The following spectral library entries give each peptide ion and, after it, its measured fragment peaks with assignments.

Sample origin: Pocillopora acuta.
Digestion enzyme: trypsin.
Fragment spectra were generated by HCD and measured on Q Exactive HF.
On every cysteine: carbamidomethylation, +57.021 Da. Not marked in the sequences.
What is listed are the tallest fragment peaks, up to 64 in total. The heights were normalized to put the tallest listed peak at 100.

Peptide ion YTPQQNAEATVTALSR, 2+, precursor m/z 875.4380
129.102	23	?
136.076	15	immonium Y
147.113	9	?
175.119	12	y1
192.102	7	?
197.128	6	?
198.124	9	int PQ-CO
201.123	7	int TV
214.155	9	?
218.150	8	?
226.119	54	int PQ
237.123	10	a2
242.150	5	?
243.145	5	?
262.151	10	y2
265.118	6	b2
298.139	6	?
316.150	7	?
329.182	5	?
346.210	5	?
354.178	26	int PQQ
357.177	5	?
375.236	7	y3
387.188	8	?
411.225	5	?
446.272	8	y4
468.220	10	int PQQN
522.255	15	?
539.260	10	int PQQNA
547.323	19	y5
600.851	5	?
646.394	11	y6
659.414	5	?
668.298	6	int PQQNAE
685.854	11	y13-H2O++
719.931	6	?
725.869	9	?
734.382	6	y14-H2O++
734.875	34	y14-NH3++
743.388	100	y14++
747.439	21	y7
793.911	6	y15++
818.475	35	y8
843.920	10	?
866.443	10	prec-H2O++
880.414	5	?
921.477	5	?
947.517	40	y9
1018.555	33	y10
1072.602	22	?
1092.508	29	?
1132.597	45	y11
1191.580	5	?
1200.706	7	?
1242.651	4	y12-H2O
1243.635	14	y12-NH3
1260.656	48	y12
1292.628	7	?
1371.685	5	y13-NH3
1388.716	9	y13
1389.692	7	?
1399.683	5	?
1485.769	15	y14
1507.724	5	?
Est. probability: 99%

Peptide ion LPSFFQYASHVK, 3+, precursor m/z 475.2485
101.071	19	immonium Q
102.055	14	?
104.053	14	?
110.072	25	immonium H
120.081	100	immonium F
129.066	8	?
129.102	87	y1-H2O
130.086	21	y1-NH3
136.076	75	immonium Y
143.118	9	?
147.113	34	y1
157.097	12	?
157.134	23	?
159.113	65	?
171.076	8	?
175.121	21	?
183.149	26	a2
185.092	19	?
185.128	15	?
185.165	9	?
187.108	17	?
187.144	9	?
189.087	10	?
199.180	14	?
201.123	33	?
204.134	10	?
207.113	18	?
211.144	17	b2
215.139	10	?
217.081	11	?
225.099	10	?
227.176	10	?
229.117	11	?
235.106	10	?
242.186	10	?
246.181	8	y2
251.068	15	?
260.197	19	?
296.133	8	int ASH
314.149	9	int PSF-H2O
332.160	11	int PSF
375.235	19	?
445.244	11	b4
452.248	9	?
470.274	25	y4
479.227	10	int PSFF
488.320	15	?
499.285	11	?
502.330	9	?
541.310	32	y5
579.307	11	?
607.288	8	int PSFFQ
609.335	10	?
619.358	15	?
634.399	15	?
704.375	41	y6
747.483	11	?
748.402	9	?
764.456	23	?
815.405	13	y7-NH3
832.431	8	y7
835.491	11	?
979.498	9	y8
1157.608	15	?
Est. probability: 99%

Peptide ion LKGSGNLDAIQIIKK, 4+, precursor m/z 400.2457
116.070	5	?
120.081	39	?
122.082	4	?
129.102	100	y1-H2O
130.086	16	y1-NH3
136.076	37	?
143.118	6	?
147.113	24	y1
155.082	3	?
155.117	4	?
157.133	25	?
159.077	13	?
173.129	7	?
175.119	12	?
183.113	7	?
185.128	7	?
185.165	7	?
187.071	8	?
187.144	6	?
197.129	8	?
200.138	5	?
201.123	9	?
229.119	7	?
240.136	4	?
242.150	9	?
242.186	13	b2
251.068	12	?
251.150	4	?
256.645	4	?
275.207	14	y2
288.202	4	?
300.158	6	int LDA
304.108	14	?
306.214	4	?
306.710	7	y5-NH3++
313.187	22	int AIQ
315.221	4	y5++
321.702	4	?
348.214	4	?
348.709	4	?
355.234	7	int IQI
358.174	4	?
362.214	5	?
371.762	10	y6++
388.290	11	y3
407.281	14	y7++
418.995	5	?
429.208	4	?
443.260	4	b5
444.221	6	?
464.797	15	y8++
494.298	4	?
501.378	13	y4
512.284	7	?
540.278	10	b6-NH3
541.296	7	?
557.305	22	b6
587.345	4	?
611.422	6	?
612.410	15	y5-NH3
629.435	27	y5
655.299	6	?
695.415	3	?
742.512	9	y6
Est. probability: 99%

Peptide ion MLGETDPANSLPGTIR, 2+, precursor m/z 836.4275
120.081	23	?
129.102	39	?
130.087	7	?
136.076	23	?
147.113	15	?
171.113	8	int LG
172.116	9	?
173.092	6	?
175.119	20	y1
185.165	8	?
187.071	16	int GE
199.180	18	?
201.088	8	?
201.123	12	int SL
215.139	9	int TI
217.082	7	int TD
217.137	43	a2
226.119	7	?
228.134	11	?
229.117	10	?
234.145	7	?
240.135	7	?
243.133	10	?
244.093	7	?
244.166	6	?
245.132	21	b2
256.165	11	?
283.140	9	int PAN
288.119	7	int GET
300.156	7	int LGE
302.154	13	b3
357.177	10	?
381.214	8	?
383.232	13	?
403.147	7	int GETD
428.211	6	?
431.196	6	b4
513.295	11	y10++
543.325	62	y5
544.336	13	?
656.419	8	?
710.372	9	?
743.446	14	y7
771.440	11	?
814.395	7	?
857.487	13	y8
866.470	8	?
928.521	10	y9
1008.550	6	y10-NH3
1025.575	100	y10
1061.497	7	?
1078.526	14	?
1134.547	7	?
1135.548	17	?
1140.600	20	y11
1142.552	6	?
1174.576	7	?
1180.586	8	?
1241.649	21	y12
1243.615	6	?
1244.587	11	?
1298.612	14	?
1299.614	16	?
1427.712	16	y14
Est. probability: 90%